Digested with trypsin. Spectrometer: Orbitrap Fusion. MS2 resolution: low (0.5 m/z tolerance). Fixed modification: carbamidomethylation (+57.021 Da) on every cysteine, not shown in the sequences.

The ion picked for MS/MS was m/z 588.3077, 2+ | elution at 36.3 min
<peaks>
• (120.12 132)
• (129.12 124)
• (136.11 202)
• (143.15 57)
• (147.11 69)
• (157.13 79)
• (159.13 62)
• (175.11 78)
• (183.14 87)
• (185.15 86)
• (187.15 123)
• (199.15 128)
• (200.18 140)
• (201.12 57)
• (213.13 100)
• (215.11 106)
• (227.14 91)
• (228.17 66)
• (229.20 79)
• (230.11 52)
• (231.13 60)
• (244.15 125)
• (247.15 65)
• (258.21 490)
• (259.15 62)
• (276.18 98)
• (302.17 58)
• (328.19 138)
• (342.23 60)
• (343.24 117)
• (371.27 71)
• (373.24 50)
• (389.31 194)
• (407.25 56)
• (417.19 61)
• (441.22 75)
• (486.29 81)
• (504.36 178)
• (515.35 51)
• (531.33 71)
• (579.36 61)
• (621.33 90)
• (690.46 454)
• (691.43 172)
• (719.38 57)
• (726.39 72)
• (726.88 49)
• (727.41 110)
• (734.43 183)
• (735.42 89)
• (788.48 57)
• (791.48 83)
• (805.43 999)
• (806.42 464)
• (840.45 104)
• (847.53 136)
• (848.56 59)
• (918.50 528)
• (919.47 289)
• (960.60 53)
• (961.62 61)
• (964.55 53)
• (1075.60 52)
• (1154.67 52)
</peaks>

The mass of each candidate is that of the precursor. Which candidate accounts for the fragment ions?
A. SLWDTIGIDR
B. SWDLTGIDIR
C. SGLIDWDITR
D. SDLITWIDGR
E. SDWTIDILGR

C fits best. For the b and y ions, the match counts are 2 for A, 2 for B, 10 for C, 1 for D and 3 for E.

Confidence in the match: almost certain, 99%
Fragment matches: 157.13 -> y1-H2O, 159.13 -> imm W, 175.11 -> y1, 258.21 -> b3, 276.18 -> y2, 343.24 -> a4, 389.31 -> y3, 486.29 -> b5, 504.36 -> y4, 579.36 -> precursor-H2O^2, 690.46 -> y5, 691.43 -> y5+i, 788.48 -> y6-NH3, 805.43 -> y6, 806.42 -> y6+i, 918.50 -> y7, 919.47 -> y7+i